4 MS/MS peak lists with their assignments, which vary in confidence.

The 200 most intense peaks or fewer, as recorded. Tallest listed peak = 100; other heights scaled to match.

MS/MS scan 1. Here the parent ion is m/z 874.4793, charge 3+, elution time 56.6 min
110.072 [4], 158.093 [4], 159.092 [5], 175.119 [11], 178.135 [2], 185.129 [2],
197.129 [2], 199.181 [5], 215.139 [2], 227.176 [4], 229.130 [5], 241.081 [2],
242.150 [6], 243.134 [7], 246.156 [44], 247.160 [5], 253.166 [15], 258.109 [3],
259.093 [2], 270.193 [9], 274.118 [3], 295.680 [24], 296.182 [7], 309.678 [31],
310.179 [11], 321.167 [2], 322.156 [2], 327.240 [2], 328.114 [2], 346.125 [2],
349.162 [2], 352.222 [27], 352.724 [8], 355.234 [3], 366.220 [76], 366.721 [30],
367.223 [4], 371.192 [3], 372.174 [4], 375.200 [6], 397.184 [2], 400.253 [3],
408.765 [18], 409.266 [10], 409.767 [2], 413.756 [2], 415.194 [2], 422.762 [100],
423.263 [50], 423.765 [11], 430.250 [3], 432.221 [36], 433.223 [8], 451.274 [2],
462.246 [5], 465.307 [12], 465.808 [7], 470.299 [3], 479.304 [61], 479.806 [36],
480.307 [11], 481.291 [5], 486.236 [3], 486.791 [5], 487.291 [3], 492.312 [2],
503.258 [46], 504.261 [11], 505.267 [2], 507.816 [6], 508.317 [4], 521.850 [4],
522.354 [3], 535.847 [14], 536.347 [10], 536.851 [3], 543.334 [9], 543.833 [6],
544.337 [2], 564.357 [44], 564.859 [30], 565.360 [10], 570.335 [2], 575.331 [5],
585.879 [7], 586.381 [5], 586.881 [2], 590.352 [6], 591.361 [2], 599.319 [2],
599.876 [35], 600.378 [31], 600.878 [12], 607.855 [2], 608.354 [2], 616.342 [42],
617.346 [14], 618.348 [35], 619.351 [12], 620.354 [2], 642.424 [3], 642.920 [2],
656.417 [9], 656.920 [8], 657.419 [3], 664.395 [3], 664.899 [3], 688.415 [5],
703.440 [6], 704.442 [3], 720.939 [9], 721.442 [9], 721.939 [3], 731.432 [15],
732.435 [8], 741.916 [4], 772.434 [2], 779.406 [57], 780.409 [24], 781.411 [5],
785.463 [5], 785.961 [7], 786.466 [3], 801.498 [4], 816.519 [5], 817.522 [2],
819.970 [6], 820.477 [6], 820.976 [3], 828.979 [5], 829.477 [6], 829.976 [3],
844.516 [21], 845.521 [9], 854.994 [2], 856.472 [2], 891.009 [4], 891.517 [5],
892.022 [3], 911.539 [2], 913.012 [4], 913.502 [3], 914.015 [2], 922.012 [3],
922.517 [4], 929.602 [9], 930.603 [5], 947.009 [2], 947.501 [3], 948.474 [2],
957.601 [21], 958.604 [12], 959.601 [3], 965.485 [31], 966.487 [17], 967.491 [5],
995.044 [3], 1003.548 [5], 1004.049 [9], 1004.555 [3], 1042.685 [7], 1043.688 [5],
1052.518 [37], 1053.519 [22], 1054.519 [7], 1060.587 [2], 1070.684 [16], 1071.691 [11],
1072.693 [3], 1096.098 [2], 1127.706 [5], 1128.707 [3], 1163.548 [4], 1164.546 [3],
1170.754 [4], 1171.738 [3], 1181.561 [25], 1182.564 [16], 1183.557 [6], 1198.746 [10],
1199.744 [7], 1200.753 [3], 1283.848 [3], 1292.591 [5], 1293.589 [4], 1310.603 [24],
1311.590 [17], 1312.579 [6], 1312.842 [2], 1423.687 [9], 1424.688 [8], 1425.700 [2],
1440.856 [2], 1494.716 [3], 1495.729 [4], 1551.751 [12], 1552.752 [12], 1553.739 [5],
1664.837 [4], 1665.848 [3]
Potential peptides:
- LRPGGHLLLIGALEESWYLAGEAR [0.99]
Peak assignments: 175.119 y1 +R; 246.156 y2 +A; 375.200 y3 +E; 432.221 y4 +G; 503.258 y5 +A; 616.342 y6 +L; 779.406 y7 +Y; 965.485 y8 +W; 1052.518 y9 +S; 1181.561 y10 +E; 1310.603 y11 +E; 1423.687 y12 +L; 1494.716 y13 +A; 1551.751 y14 +G; 1664.837 y15 +I; 270.193 b2 +LR; 481.291 b5 +PGG; 618.348 b6 +H; 309.678 b6++; 731.432 b7 +L; 366.220 b7++; 844.516 b8 +L; 422.762 b8++; 957.601 b9 +L; 479.304 b9++; 1070.684 b10 +I; 535.847 b10++; 1127.706 b11 +G; 564.357 b11++; 1198.746 b12 +A; 599.876 b12++; 656.417 b13++ +L; 720.939 b14++ +E; 785.463 b15++ +E; 828.979 b16++ +S; 922.012 b17++ +W; 1003.548 b18++ +Y; 158.093 y1-NH3; 229.130 y2-NH3; 415.194 y4-NH3; 486.236 y5-NH3; 599.319 y6-NH3; 1163.548 y10-H2O; 1292.591 y11-H2O; 253.166 b2-NH3; 413.756 b8-H2O++; 470.299 b9-H2O++; 819.970 b16-H2O++; 913.012 b17-H2O++; 913.502 b17-NH3++; 995.044 b18-NH3++; 590.352 a6; 703.440 a7; 816.519 a8; 929.602 a9; 1042.685 a10; 1170.754 a12; 185.129 AL internal; 199.181 LL-CO internal; 215.139 LE-CO internal; 227.176 LL internal; 241.081 EE-H2O internal; 242.150 IGA internal; 243.134 LE internal; 258.109 AGE internal; 259.093 EE internal; 274.118 SW internal; 328.114 EES-H2O internal; 346.125 EES internal; 349.162 PGGH internal; 355.234 LIGA internal; 371.192 GALE internal; 372.174 LEE internal; 462.246 PGGHL internal; 575.331 PGGHLL internal; 110.072 Imm-H; 159.092 Imm-W; 247.160 y2 iso1; 310.179 b6++ iso1; 366.721 b7++ iso1; 367.223 b7++ iso2; 423.263 b8++ iso1; 423.765 b8++ iso2; 433.223 y4 iso1; 479.806 b9++ iso1; 480.307 b9++ iso2; 504.261 y5 iso1; 505.267 y5 iso2; 536.347 b10++ iso1; 536.851 b10++ iso2; 564.859 b11++ iso1; 565.360 b11++ iso2; 600.378 b12++ iso1; 600.878 b12++ iso2; 617.346 y6 iso1; 619.351 b6 iso1; 620.354 b6 iso2; 656.920 b13++ iso1; 657.419 b13++ iso2; 704.442 a7 iso1; 721.442 b14++ iso1; 721.939 b14++ iso2; 732.435 b7 iso1; 780.409 y7 iso1; 781.411 y7 iso2; 785.961 b15++ iso1; 786.466 b15++ iso2; 817.522 a8 iso1; 820.477 b16-H2O++ iso1; 820.976 b16-H2O++ iso2; 829.477 b16++ iso1; 829.976 b16++ iso2; 845.521 b8 iso1; 922.517 b17++ iso1; 930.603 a9 iso1; 958.604 b9 iso1; 959.601 b9 iso2; 966.487 y8 iso1; 967.491 y8 iso2; 1004.049 b18++ iso1; 1004.555 b18++ iso2; 1043.688 a10 iso1; 1053.519 y9 iso1; 1054.519 y9 iso2; 1071.691 b10 iso1; 1072.693 b10 iso2; 1128.707 b11 iso1; 1164.546 y10-H2O iso1; 1182.564 y10 iso1; 1199.744 b12 iso1; 1200.753 b12 iso2; 1293.589 y11-H2O iso1; 1424.688 y12 iso1; 1425.700 y12 iso2; 1495.729 y13 iso1; 1552.752 y14 iso1; 1665.848 y15 iso1

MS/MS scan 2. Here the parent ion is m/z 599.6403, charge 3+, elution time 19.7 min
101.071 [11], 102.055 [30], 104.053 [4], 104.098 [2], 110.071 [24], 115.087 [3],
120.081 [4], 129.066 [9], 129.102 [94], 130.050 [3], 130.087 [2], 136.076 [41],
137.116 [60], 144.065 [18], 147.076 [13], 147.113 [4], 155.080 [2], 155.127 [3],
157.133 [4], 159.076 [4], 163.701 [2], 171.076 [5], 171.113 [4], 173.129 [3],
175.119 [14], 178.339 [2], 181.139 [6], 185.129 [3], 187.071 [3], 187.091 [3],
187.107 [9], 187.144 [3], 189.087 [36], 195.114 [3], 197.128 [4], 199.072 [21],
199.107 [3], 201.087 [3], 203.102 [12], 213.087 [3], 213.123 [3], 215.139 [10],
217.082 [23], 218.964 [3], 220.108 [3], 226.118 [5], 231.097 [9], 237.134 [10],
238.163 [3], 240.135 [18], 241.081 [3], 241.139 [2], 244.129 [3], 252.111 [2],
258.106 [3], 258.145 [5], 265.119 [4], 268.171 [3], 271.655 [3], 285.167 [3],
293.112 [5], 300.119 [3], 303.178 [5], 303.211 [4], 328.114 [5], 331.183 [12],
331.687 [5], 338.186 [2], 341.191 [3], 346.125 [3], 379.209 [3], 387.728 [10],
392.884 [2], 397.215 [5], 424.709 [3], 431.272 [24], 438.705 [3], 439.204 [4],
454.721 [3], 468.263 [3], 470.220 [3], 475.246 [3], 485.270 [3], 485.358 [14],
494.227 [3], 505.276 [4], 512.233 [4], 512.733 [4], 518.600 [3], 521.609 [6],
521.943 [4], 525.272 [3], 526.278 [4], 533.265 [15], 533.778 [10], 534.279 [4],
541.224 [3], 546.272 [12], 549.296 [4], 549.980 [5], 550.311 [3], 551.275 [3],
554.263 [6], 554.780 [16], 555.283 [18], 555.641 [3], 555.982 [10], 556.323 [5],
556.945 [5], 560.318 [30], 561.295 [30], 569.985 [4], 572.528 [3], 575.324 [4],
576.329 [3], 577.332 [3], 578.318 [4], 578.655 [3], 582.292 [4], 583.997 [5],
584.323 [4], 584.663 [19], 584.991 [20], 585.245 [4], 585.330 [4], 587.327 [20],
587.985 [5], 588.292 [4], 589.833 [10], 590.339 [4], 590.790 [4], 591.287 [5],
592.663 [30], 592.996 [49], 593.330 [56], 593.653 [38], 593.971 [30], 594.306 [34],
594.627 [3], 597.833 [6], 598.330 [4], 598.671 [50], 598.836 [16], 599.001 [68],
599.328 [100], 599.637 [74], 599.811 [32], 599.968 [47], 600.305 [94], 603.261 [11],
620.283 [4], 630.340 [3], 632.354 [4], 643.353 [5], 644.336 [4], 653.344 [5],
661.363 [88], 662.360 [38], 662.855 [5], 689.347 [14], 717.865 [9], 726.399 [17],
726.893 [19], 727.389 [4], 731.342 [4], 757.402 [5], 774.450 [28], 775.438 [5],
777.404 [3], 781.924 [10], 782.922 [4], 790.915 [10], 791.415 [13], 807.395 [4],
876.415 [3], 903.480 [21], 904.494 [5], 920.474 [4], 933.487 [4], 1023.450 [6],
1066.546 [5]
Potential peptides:
- DTEKEKYEITEQRK [0.99]
Peak assignments: 147.113 y1 +K; 303.211 y2 +R; 431.272 y3 +Q; 560.318 y4 +E; 661.363 y5 +T; 331.183 y5++; 774.450 y6 +I; 387.728 y6++; 903.480 y7 +E; 1066.546 y8 +Y; 533.778 y8++; 597.833 y9++ +K; 726.399 y11++ +KE; 790.915 y12++ +E; 561.295 y13+++ +T; 217.082 b2 +DT; 346.125 b3 +E; 603.261 b5 +KE; 731.342 b6 +K; 1023.450 b8 +YE; 512.233 b8++; 129.102 y1-H2O; 130.087 y1-NH3; 271.655 y4-H2O++; 643.353 y5-H2O; 644.336 y5-NH3; 379.209 y6-NH3++; 525.272 y8-NH3++; 653.344 y10-H2O++; 781.924 y12-H2O++; 199.072 b2-H2O; 328.114 b3-H2O; 585.245 b5-H2O; 876.415 b7-H2O; 438.705 b7-H2O++; 439.204 b7-NH3++; 189.087 a2; 593.971 parent-NH3+++; 599.637 parent+++; 101.071 Imm-Q; 102.055 Imm-E; 136.076 Imm-Y; 331.687 y5++ iso1; 512.733 b8++ iso1; 534.279 y8++ iso1; 594.306 parent-NH3+++ iso1; 598.330 y9++ iso1; 599.968 parent+++ iso1; 600.305 parent+++ iso2; 791.415 y12++ iso1

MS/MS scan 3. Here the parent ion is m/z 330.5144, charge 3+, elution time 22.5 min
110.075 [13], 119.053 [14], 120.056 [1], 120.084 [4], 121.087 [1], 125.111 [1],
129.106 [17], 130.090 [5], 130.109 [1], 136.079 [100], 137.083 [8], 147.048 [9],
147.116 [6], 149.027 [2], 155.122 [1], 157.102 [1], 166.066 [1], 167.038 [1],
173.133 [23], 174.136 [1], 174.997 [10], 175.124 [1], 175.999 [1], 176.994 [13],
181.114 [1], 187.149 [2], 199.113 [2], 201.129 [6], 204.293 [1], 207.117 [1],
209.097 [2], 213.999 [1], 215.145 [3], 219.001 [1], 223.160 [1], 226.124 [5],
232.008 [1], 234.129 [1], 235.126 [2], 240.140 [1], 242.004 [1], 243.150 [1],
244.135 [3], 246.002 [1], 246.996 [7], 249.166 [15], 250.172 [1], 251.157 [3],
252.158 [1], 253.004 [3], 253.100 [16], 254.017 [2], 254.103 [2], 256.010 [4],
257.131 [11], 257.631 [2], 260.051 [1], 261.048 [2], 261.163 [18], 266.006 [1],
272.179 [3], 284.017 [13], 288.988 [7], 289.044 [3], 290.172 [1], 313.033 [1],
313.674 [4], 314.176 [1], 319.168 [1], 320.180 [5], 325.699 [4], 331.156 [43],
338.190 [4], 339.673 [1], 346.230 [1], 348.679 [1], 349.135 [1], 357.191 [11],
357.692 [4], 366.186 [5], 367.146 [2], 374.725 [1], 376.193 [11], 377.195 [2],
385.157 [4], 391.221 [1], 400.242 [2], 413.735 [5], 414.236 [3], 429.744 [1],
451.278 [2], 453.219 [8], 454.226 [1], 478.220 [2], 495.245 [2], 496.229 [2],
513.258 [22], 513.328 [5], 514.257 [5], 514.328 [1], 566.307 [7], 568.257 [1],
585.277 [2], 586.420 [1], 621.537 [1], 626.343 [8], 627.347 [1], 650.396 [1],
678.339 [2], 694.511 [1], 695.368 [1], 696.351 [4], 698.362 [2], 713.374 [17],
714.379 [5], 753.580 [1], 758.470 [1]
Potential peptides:
- YISIFYAL [0.55]
- PTQRRGM(+15.99)K [0.10]
Peak assignments for the leading candidate: 626.343 y5; 713.374 y6 +S; 695.368 y6-H2O; 627.347 y5 iso1; 714.379 y6 iso1

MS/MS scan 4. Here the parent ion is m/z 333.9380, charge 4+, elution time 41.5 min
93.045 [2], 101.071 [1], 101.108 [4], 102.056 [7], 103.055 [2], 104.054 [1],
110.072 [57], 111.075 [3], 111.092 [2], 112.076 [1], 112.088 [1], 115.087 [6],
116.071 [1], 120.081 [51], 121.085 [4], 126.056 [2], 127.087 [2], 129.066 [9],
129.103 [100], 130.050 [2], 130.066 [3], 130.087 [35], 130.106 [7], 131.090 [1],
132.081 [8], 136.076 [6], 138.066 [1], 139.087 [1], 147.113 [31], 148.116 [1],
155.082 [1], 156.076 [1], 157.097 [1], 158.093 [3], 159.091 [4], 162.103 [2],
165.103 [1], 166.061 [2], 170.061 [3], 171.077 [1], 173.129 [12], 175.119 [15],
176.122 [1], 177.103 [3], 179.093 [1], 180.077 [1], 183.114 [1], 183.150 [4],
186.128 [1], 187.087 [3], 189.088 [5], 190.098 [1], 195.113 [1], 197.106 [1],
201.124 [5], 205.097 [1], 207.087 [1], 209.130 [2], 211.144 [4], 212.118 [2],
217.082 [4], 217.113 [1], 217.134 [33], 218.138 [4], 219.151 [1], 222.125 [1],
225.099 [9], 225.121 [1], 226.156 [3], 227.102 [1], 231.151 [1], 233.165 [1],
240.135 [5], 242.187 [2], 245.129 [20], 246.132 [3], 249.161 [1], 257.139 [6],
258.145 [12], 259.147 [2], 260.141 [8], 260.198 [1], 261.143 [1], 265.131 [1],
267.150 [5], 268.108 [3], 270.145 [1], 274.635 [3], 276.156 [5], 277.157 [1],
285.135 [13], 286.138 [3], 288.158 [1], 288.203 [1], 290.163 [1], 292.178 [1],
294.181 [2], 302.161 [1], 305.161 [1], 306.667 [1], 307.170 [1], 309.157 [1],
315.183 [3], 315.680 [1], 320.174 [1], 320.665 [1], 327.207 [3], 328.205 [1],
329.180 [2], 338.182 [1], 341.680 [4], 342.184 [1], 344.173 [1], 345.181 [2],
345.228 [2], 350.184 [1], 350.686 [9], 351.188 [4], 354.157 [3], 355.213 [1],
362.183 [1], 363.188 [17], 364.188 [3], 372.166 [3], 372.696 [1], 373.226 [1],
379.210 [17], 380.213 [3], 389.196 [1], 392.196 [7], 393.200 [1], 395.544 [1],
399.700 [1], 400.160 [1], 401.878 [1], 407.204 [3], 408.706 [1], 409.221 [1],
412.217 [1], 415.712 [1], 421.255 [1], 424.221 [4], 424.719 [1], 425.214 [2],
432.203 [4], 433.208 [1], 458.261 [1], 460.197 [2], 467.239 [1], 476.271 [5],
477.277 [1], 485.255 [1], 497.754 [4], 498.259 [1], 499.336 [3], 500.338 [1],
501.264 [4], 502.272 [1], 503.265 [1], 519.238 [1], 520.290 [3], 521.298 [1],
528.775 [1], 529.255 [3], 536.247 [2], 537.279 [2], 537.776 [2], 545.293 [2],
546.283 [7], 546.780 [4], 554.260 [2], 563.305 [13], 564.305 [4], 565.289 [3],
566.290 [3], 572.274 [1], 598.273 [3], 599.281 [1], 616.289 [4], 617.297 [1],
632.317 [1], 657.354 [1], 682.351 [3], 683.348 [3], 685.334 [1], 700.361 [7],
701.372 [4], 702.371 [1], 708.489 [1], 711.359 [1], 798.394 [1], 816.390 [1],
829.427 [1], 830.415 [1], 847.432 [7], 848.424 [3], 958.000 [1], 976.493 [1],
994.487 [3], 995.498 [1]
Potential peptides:
- IKPFFHSLSEK [0.99]
Peak assignments: 147.113 y1 +K; 276.156 y2 +E; 363.188 y3 +S; 476.271 y4 +L; 563.305 y5 +S; 700.361 y6 +H; 350.686 y6++; 847.432 y7 +F; 424.221 y7++; 497.754 y8++ +F; 546.283 y9++ +P; 242.187 b2 +IK; 129.103 y1-H2O; 130.087 y1-NH3; 258.145 y2-H2O; 130.066 y2-NH3++; 345.181 y3-H2O; 458.261 y4-H2O; 545.293 y5-H2O; 682.351 y6-H2O; 341.680 y6-H2O++; 829.427 y7-H2O; 976.493 y8-H2O; 537.279 y9-H2O++; 520.290 b9-H2O++; 173.129 SL-CO internal; 183.114 SL-H2O internal; 189.088 SE-CO internal; 197.106 HS-CO internal; 201.124 SL internal; 207.087 HS-H2O internal; 217.082 SE internal; 217.134 PF-CO internal; 225.099 HS internal; 226.156 KP internal; 245.129 PF internal; 257.139 FH-CO internal; 270.145 SLS-H2O internal; 285.135 FH internal; 288.158 SLS internal; 320.174 HSL-H2O internal; 338.182 HSL internal; 354.157 FHS-H2O internal; 372.166 FHS internal; 373.226 KPF internal; 392.196 PFF internal; 425.214 HSLS internal; 432.203 FFH internal; 519.238 FFHS internal; 529.255 PFFH internal; 616.289 PFFHS internal; 101.108 Imm-K; 102.056 Imm-E; 110.072 Imm-H; 120.081 Imm-F; 111.075 Imm-H iso1; 121.085 Imm-F iso1; 131.090 y1-NH3 iso1; 148.116 y1 iso1; 218.138 PF-CO internal iso1; 246.132 PF internal iso1; 259.147 y2-H2O iso1; 277.157 y2 iso1; 286.138 FH internal iso1; 342.184 y6-H2O++ iso1; 351.188 y6++ iso1; 364.188 y3 iso1; 393.200 PFF internal iso1; 424.719 y7++ iso1; 433.208 FFH internal iso1; 477.277 y4 iso1; 498.259 y8++ iso1; 537.776 y9-H2O++ iso1; 546.780 y9++ iso1; 564.305 y5 iso1; 617.297 PFFHS internal iso1

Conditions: Origin (species): Homo sapiens. How were the ions fragmented? By HCD.